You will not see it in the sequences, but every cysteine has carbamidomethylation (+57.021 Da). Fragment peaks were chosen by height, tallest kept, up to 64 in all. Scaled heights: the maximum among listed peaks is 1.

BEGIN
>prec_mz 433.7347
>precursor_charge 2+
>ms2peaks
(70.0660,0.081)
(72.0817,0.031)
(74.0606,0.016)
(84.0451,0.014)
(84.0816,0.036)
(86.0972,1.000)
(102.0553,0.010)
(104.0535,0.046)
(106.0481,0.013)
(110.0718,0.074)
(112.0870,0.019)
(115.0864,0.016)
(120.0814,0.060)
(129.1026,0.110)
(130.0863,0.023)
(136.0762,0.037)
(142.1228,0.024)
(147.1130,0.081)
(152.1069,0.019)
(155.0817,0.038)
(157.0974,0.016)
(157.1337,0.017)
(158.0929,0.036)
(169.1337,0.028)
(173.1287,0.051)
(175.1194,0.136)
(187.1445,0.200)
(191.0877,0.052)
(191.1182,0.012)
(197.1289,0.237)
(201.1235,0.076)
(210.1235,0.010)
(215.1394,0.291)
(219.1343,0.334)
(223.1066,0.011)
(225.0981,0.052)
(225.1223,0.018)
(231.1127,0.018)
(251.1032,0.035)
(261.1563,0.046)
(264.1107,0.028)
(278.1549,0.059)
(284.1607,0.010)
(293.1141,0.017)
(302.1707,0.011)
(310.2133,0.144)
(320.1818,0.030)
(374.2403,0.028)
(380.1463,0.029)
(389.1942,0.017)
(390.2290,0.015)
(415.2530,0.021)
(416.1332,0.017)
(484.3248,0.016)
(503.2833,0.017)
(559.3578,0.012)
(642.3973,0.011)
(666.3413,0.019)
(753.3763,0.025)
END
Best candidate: LSYEINK
Confidence: very high, 99%
Chemical formula: C39H63N9O13; Calculated monoisotopic mass: 865.4545 Da; Mass error: +0.4 ppm; Bond coverage: 6 of 6; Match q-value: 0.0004; Species: Streptomyces rimosus; Measured neutral mass: 865.455 Da; Residues whose order the peaks leave open: none
Peak assignments: {"86.10": "imm(L/I)", "129.10": "y1-18", "147.11": "y1", "201.12": "b2", "173.13": "a2", "261.16": "y2", "136.08": "imm(Y)", "84.08": "imm(K-17)", "380.15": "internal SYE", "374.24": "y3", "753.38": "y6", "130.09": "y1-17", "666.34": "y5", "503.28": "y4", "84.05": "imm(E-18)", "102.06": "imm(E)"}

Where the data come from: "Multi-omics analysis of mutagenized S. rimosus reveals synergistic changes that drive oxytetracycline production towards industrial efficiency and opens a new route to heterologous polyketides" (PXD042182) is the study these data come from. The origin of the sample is Streptomyces rimosus subsp. rimosus. Conditions of this sample: material: cells. Peptides were produced with trypsin as the protease. The spectra were recorded on Q Exactive HF. The software merged each recognised isotope cluster into one peak at charge 1.